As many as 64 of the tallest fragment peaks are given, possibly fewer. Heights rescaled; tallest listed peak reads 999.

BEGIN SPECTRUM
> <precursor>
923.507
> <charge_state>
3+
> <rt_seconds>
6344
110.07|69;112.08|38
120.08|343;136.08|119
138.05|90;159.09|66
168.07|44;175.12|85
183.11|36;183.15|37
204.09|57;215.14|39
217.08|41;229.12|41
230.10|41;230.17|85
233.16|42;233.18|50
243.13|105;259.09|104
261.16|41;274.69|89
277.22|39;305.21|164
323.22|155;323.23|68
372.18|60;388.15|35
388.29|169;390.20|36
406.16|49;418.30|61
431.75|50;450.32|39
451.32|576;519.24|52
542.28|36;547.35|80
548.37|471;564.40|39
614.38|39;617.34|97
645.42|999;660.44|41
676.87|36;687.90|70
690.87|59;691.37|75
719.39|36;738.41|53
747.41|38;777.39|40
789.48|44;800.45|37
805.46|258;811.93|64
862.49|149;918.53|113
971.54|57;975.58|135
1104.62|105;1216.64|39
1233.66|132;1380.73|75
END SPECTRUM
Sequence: TDVNK[TMTpro]IEEFLEEVLC[Carbamidomethyl]PPK[TMTpro] (almost certain, 99%)
Monoisotopic mass: 2767.4963 Da
Cleavages seen: 13 of 17
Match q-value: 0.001
Source protein: Chloride intracellular channel protein 4 (CLIC4, Q9Y696)
Fragment ions:
immonium F	120.08
internal-IE-28	215.14
b2	217.08
internal-EV	229.12
internal-FL-28	233.16
internal-IE	243.13
internal-EE	259.09
internal-FL	261.16
y2(2+)	274.69
tag ion	305.21
y3(2+)	323.22
internal-IEE	372.18
internal-EEF-18	388.15
internal-EFL	390.20
internal-EEF	406.16
b5(2+)	431.75
y1	451.32
internal-IEEF	519.24
internal-NK[TMTpro]	547.35
y2	548.37
b8(2+)	617.34
y3	645.42
internal-NK[TMTpro]I	660.44
b9(2+)	690.87
b9(2+) iso1	691.37
b10-18(2+)	738.41
b10(2+)	747.41
internal-NK[TMTpro]IE	789.48
y4	805.46
b11(2+)	811.93
b5	862.49
y5	918.53
b6	975.58
b7	1104.62
b8-17	1216.64
b8	1233.66
b9	1380.73

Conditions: Species of origin: Homo sapiens. Protein digestion was performed with trypsin. The instrument in this experiment was Orbitrap Exploris 480; ions were fragmented by HCD.